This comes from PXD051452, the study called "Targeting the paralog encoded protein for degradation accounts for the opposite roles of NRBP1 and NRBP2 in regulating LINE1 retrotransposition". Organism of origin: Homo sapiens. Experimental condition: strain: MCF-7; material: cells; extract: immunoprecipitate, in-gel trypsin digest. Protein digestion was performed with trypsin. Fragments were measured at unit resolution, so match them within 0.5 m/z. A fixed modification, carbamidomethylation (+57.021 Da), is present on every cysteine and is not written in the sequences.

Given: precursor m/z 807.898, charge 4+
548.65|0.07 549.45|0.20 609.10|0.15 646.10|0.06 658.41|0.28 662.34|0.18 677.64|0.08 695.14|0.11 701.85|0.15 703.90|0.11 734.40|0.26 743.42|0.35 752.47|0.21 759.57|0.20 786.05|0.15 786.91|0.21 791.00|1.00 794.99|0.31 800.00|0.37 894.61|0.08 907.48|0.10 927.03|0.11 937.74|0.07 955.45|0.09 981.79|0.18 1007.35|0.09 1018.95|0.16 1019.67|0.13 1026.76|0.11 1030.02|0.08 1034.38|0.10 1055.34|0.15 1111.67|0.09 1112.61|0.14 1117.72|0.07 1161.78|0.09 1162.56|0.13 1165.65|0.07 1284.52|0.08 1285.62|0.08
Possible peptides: none found
Neutral mass: 3227.563 Da